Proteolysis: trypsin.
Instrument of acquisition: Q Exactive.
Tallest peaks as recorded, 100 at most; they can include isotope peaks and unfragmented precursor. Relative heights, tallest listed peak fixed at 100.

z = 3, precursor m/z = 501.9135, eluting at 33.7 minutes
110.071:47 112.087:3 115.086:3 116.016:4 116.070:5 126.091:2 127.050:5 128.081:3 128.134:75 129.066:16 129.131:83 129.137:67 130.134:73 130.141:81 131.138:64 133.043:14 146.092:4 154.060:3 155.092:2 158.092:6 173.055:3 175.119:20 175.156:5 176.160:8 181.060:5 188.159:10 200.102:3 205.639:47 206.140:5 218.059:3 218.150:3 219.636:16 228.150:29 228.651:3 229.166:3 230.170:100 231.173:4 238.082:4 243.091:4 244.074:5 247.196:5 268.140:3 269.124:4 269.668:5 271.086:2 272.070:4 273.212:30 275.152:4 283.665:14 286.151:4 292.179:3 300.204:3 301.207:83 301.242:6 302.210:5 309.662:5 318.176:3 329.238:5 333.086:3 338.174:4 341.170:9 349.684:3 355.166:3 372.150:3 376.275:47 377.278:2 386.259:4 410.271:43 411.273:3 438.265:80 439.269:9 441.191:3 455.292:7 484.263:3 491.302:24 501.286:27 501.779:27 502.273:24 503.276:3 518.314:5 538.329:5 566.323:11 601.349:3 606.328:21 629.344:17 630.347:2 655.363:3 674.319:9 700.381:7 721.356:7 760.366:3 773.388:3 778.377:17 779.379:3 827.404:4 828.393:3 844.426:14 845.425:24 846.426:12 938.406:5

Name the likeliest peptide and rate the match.
(tmt)-AHQC(cam)GDDDK(tmt)
ID confidence: confident, 99%

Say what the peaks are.
* 376.275 = y(1) +K(tmt)
* 491.302 = y(2) +D
* 606.328 = y(3) +D
* 721.356 = y(4) +D
* 778.377 = y(5) +G
* 938.406 = y(6) +C(cam)
* 301.207 = b(1) +(tmt)-A
* 438.265 = b(2) +H
* 219.636 = b(2)++
* 566.323 = b(3) +Q
* 283.665 = b(3)++
* 760.366 = y(5)-H2O
* 275.152 = b(3)-NH3++
* 355.166 = b(4)-NH3++
* 441.191 = b(6)-NH3++
* 273.212 = a(1)
* 410.271 = a(2)
* 538.329 = a(3)
* 173.055 = internal GD
* 218.059 = internal C(cam)G
* 333.086 = internal C(cam)GD
* 110.071 = imm H
* 133.043 = imm C(cam)
* 230.170 = whole tag
* 128.134 = reporter ion
* 129.131 = reporter ion
* 129.137 = reporter ion
* 130.134 = reporter ion
* 130.141 = reporter ion
* 131.138 = reporter ion
* 231.173 = whole tag iso1
* 302.210 = b(1) iso1
* 377.278 = y(1) iso1
* 411.273 = a(2) iso1
* 439.269 = b(2) iso1
* 779.379 = y(5) iso1
Probably co-isolated: (tmt)-VGDQAQR [z=2] - y(1) 175.119, b(2) 386.259, b(3) 501.286, y(4) 502.273, b(4) 629.344, y(6) 674.319, b(5) 700.381